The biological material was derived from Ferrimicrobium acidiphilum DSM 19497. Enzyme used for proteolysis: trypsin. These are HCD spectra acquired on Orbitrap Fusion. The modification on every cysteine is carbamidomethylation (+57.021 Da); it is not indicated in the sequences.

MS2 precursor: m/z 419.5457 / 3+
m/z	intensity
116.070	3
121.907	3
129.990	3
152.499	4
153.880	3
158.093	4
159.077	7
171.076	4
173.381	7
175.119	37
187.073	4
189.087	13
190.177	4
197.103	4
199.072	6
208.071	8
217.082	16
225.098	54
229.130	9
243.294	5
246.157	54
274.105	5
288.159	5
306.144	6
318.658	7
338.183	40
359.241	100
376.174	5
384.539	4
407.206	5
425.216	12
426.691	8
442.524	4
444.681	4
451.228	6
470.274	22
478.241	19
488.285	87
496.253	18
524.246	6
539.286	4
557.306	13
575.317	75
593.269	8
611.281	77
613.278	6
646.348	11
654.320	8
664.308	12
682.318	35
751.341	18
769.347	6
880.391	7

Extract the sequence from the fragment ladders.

With m/z 419.5457 and charge 3+, the precursor has a neutral mass of 1255.615 Da.

The y-ion series, read from the C-terminus, with a start of 19.018 (water plus a proton):
y1 175.119: +156.101 = R
y2 246.157: +71.038 = A
y3 359.241: +113.084 = L/I
y4 488.285: +129.044 = E
y5 575.317: +87.032 = S
y6 646.348: +71.031 = A
What is left from the last y ion to MH+: 610.27 = a gap of unknown composition

The b series goes from the N-terminus, and its starting value is a proton (1.007):
b2 225.098: +224.091 = maybe H + S; order not shown
b3 338.183: +113.085 = L/I
b4 425.216: +87.033 = S
b5 496.253: +71.037 = A
b6 611.281: +115.028 = D
b7 682.318: +71.037 = A
b8 769.347: +87.029 = S

Result: <gap 224.091>LSADASELAR, incomplete where a mass is shown. Leu and Ile weigh the same, so both are written L.

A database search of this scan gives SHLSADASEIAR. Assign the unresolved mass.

- SH: calculated 224.091, observed 224.091
Total: 1255.616 Da calculated, 1255.615 Da from the precursor.

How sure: 0.99
Assignments:
  175.119 y1 +R
  246.157 y2 +A
  359.241 y3 +I
  488.285 y4 +E
  575.317 y5 +S
  288.159 y5 2+
  646.348 y6 +A
  225.098 b2 +SH
  338.183 b3 +L
  425.216 b4 +S
  496.253 b5 +A
  611.281 b6 +D
  306.144 b6 2+
  682.318 b7 +A
  769.347 b8 +S
  158.093 y1-NH3
  229.130 y2-NH3
  470.274 y4-H2O
  557.306 y5-H2O
  451.228 y9-H2O 2+
  407.206 b4-H2O
  478.241 b5-H2O
  593.269 b6-H2O
  664.308 b7-H2O
  751.341 b8-H2O
  376.174 b8-H2O 2+
  880.391 b9-H2O
  197.103 a2
  654.320 a7
  159.077 int SA
  187.073 int AD
  189.087 int SE-CO
  199.072 int SE-H2O
  217.082 int SE
  274.105 int SAD